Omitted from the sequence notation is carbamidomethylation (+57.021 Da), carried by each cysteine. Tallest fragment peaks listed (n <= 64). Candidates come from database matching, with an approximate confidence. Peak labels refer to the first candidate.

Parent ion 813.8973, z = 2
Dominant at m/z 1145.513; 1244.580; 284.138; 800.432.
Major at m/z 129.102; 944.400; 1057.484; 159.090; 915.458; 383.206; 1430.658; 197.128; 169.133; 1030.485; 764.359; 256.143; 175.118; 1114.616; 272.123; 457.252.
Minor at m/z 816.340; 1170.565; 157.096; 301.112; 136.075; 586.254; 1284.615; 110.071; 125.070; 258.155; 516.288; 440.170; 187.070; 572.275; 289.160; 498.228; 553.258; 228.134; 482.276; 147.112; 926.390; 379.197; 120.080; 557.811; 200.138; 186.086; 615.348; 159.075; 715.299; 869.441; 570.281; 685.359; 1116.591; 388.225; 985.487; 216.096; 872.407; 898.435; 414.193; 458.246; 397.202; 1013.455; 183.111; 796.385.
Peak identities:
- 175.118: y1+
- 289.160: y2+
- 388.225: y3+
- 516.288: y4+
- 615.348: y5+
- 800.432: y7+
- 915.458: y8+
- 1030.485: y9+
- 1145.513: y10+
- 1244.580: y11+
- 1430.658: y12+
- 764.359: y13++
- 197.128: b2+
- 383.206: b3+
- 482.276: b4+
- 898.435: y8-NH3+
- 1013.455: y9-NH3+
- 169.133: a2+
- 186.086: int(GQ)
- 200.138: int(QV-CO)
- 228.134: int(QV)
- 256.143: int(PW-CO)
- 284.138: int(PW)
- 301.112: int(N[Deamidated]GQ)
- 498.228: int(PWVD)
- 159.090: imm. W
Match: VPWVDDN[Deamidated]GQVQVNR [secure]
Mods: deamidation on N7 | Elemental formula: C70H107N21O24 | Precursor mass error: +0.2 ppm | Cleavages seen: 12 of 13 | Order not shown by the fragments: G8-Q9

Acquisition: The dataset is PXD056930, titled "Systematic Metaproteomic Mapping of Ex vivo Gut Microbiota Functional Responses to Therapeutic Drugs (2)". The sample: organism: human gut metagenome; material: feces (ex vivo cultured gut microbiota). The digestion used trypsin. Acquired on Orbitrap Exploris 480 with HCD.